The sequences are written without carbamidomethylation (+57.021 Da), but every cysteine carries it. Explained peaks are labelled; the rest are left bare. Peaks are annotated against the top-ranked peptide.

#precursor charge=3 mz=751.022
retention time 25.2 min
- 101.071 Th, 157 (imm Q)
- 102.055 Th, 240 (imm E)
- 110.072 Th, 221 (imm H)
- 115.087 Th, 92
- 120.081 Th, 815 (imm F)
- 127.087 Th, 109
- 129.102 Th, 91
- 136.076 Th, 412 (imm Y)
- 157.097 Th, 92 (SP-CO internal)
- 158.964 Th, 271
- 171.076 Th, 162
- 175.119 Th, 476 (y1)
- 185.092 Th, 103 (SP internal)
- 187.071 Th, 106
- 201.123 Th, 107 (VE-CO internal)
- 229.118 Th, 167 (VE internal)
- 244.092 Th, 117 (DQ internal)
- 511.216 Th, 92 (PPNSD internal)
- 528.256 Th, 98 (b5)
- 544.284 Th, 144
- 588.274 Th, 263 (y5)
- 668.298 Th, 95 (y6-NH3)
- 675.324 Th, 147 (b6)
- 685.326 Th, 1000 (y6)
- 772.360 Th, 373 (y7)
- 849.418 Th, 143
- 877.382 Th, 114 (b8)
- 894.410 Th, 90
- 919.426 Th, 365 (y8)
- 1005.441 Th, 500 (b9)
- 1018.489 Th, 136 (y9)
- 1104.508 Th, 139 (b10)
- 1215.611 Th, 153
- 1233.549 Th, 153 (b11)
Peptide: YGGLHFSDQVEVFSPPNSDR (0.99)
Mods: none; Elemental formula: C100H143N27O33; Calculated mass: 2250.0342 Da; Source protein: Collagen alpha-2(VI) chain (COL6A2, A0A9L0T114); Neutral mass: 2250.044 Da

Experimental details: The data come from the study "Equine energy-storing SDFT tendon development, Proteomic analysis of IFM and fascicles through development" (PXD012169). This sample is of Equus caballus origin. The sample: material: superficial digital flexor tendon interfascicular matrix; time: 1-2 years. Digestion protease: trypsin. Measured on Q Exactive.